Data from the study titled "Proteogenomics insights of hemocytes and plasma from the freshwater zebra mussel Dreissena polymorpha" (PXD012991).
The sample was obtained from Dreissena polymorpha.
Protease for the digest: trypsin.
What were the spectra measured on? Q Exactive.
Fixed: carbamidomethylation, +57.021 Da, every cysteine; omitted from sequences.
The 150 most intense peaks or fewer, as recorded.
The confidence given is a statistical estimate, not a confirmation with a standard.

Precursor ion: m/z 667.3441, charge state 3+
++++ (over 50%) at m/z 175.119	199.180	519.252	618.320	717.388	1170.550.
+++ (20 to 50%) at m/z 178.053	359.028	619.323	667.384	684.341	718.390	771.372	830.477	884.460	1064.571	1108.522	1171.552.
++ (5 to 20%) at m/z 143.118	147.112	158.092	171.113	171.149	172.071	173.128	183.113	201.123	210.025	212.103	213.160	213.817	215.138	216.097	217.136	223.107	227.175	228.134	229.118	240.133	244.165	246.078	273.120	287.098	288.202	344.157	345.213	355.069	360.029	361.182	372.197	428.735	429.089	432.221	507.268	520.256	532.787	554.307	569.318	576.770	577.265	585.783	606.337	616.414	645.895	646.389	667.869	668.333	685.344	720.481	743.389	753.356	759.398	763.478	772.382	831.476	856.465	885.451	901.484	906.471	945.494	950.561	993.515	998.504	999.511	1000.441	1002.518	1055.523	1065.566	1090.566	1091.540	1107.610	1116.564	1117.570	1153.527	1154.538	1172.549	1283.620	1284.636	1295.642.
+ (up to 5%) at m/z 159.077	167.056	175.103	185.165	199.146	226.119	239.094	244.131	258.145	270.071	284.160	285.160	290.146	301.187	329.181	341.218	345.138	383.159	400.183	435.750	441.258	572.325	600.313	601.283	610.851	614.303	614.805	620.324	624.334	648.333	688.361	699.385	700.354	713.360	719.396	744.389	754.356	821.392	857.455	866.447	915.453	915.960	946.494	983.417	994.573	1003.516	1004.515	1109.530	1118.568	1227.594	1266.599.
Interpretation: AVNRQDSINGDIVVSAADR
Match probability: 99%
PTMs: none | Error: +1.1 ppm | Bonds covered: 17 of 18 | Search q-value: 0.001 | Protein match: Dolichyl-diphosphooligosaccharide--protein glycosyltransferase subunit 1 (DPMN_005286, A0A9D4MRV9)
Peaks accounted for:
y6	618.320
b11	1170.550
y7	717.388
y5	519.252
y1	175.119
b11 iso1	1171.552
b7	771.372
b8	884.460
y7 iso1	718.390
y6 iso1	619.323
b6	684.341
y8	830.477
b11-NH3	1153.527
a2	143.118
y4	432.221
y5 iso1	520.256
int. NGD	287.098
int. NG	172.071
y10	1002.518
int. SI	201.123
b7 iso1	772.382
a8	856.465
b11 iso2	1172.549
y11	1116.564
b11-NH3 iso1	1154.538
b7-H2O	753.356
b11²⁺	585.783
b12	1283.620
b6 iso1	685.344
y1-NH3	158.092
int. SI-CO	173.128
y9	945.494
b11-NH3²⁺	577.265
b9	998.504
b11-H2O²⁺	576.770
b2	171.113
y3-NH3	344.157
y2-NH3	273.120
b5	569.318
int. SI-H2O	183.113
y8 iso1	831.476
int. VSA-H2O	240.133
int. VV-CO	171.149
y3	361.182
y11 iso1	1117.570
int. IN	228.134
int. DI	229.118
b10	1055.523
int. IV	213.160
b9 iso1	999.511
y7 iso2	719.396
y17²⁺ iso1	915.960
int. VV	199.146
int. SA	159.077
b7-H2O iso1	754.356
int. IV-CO	185.165
int. INGD	400.183
y17²⁺	915.453
y10 iso2	1004.515
y9 iso1	946.494
y6-H2O	600.313
b3	285.160
b8-H2O	866.447
b4	441.258
b12-NH3	1266.599
int. SAAD	345.138
int. VSA	258.145
y6 iso2	620.324
y10 iso1	1003.516
y7-NH3	700.354
int. VSAA	329.181
y11 iso2	1118.568
y7-H2O	699.385
y2	290.146